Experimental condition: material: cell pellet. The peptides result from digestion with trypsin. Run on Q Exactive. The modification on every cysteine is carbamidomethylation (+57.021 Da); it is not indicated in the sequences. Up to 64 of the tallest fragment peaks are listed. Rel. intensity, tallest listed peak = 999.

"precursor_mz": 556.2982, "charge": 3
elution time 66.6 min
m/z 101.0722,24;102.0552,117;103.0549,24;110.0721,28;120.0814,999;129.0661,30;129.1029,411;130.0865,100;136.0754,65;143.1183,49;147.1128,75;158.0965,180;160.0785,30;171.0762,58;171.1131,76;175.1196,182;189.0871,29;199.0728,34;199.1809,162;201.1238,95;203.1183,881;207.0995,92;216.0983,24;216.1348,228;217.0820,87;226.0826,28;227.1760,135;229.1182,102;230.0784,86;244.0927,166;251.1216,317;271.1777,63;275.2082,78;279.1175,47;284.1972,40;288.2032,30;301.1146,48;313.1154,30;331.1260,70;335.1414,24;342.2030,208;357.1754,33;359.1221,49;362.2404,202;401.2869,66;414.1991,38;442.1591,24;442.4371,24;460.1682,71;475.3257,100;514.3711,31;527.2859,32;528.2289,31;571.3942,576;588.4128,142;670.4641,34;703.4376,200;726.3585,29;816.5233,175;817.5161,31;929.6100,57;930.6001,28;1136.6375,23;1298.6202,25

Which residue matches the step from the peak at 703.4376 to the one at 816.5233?
The residue matching the gap of 113.0857 is leucine or isoleucine (L/I), residue mass 113.0841.

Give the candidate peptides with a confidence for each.
FMTDNELLDLLSKK, 0.99

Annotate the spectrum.
imm(E) at 102.06 | imm(F) at 120.08 | y1-18 at 129.10 | y1-17 at 130.09 | y1 at 147.11 | a2 at 251.12 | y2 at 275.21 | b2 at 279.12 | internal TDN-18 at 313.12 | internal TDN at 331.13 | internal NEL at 357.18 | internal DNE at 359.12 | y3 at 362.24 | internal TDNE at 460.17 | y4 at 475.33 | y5 at 588.41 | y6 at 703.44 | y7 at 816.52 | y8 at 929.61
Probable co-eluting peptide: LLDQGIAGDNVGLLLR, 3+, precursor 556.32. Ions: y1 at 175.12 | b2 at 227.18 | y2 at 288.20 | b3 at 342.20 | y3 at 401.29 | y4 at 514.37 | b5 at 527.29 | y5 at 571.39 | y6 at 670.46